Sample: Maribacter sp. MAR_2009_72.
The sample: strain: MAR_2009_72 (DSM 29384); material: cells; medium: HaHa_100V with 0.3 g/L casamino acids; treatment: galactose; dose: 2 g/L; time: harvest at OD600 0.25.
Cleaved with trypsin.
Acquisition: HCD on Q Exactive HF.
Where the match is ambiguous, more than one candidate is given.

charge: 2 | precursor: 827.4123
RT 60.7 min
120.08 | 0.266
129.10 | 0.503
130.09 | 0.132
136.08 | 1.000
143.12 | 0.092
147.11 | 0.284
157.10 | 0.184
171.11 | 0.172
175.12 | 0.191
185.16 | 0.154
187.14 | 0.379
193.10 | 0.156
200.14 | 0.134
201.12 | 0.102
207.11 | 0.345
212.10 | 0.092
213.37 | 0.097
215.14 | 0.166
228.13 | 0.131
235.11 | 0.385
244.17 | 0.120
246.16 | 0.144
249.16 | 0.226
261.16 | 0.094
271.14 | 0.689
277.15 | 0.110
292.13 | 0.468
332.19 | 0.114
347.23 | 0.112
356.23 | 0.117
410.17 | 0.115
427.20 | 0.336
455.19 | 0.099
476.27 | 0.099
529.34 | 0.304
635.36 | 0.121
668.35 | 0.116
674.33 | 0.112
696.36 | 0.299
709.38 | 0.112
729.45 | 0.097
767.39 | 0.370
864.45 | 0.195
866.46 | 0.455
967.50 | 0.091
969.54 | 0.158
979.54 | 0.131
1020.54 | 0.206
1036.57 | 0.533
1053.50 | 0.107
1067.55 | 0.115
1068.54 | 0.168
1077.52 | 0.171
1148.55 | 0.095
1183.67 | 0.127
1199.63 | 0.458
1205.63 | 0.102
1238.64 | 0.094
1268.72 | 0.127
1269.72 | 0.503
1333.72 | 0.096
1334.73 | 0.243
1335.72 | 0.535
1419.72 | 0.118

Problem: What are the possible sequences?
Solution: {"YAGYYGIVAGYESLK": "secure"}

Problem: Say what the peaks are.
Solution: 136.08 [Y immonium] | 1036.57 [y10] | 129.10 [y1-18] | 292.13 [b3] | 1199.63 [y11] | 866.46 [y8] | 235.11 [b2] | 767.39 [y7] | 207.11 [a2] | 427.20 [a4] | 696.36 [y6] | 147.11 [y1] | 130.09 [y1-17] | 228.13 [internal VAG] | 979.54 [y9] | 1419.72 [y13] | 347.23 [y3] | 476.27 [y4] | 455.19 [b4]
Probable second peptide in the scan: GVNLPNTNISLPALTK, 2+, precursor 826.47. Ions: 157.10 [b2] | 271.14 [b3] | 529.34 [y5] | 729.45 [y7] | 1268.72 [y12]